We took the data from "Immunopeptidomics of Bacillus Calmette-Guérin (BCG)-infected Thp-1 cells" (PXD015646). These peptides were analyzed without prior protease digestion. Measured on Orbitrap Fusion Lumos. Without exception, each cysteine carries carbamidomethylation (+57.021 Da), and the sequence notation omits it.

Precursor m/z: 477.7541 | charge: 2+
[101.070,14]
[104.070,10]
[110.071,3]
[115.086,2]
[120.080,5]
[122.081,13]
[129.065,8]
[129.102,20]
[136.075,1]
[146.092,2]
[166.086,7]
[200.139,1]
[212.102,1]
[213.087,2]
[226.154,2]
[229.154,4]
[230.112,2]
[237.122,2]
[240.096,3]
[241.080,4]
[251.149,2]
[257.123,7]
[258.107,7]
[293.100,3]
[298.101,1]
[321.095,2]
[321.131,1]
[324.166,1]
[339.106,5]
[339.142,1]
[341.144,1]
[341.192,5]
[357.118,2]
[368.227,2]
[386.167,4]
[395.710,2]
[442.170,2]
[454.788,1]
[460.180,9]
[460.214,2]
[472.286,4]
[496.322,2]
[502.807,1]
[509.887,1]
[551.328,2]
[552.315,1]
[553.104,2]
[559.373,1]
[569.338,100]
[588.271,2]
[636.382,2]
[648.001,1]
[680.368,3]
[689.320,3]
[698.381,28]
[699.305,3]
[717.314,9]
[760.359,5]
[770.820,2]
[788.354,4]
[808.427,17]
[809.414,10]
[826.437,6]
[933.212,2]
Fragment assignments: a(2) at 101.07; b(2) at 129.07; y(2) at 229.15; internal QE-CO at 230.11; b(3)-NH3 at 240.10; b(3) at 257.12; internal QE at 258.11; internal PSR at 341.19; y(3)-NH3 at 368.23; b(4) at 386.17; y(4) at 472.29; y(5)-H2O at 551.33; y(5)-NH3 at 552.32; y(5) at 569.34; y(6)-H2O at 680.37; y(6) at 698.38; y(7)-H2O at 808.43; y(7)-NH3 at 809.41; y(7) at 826.44
Matches:
1. GAQEPSRPL (99%)
Mods: none
Molecular formula: C40H67N13O14
Intensity explained: 61%
Backbone bonds with an ion: 5 of 8
Observed mass: 953.494 Da
Order not fixed by the main ion series: G1-A2, S6-R7, P8-L9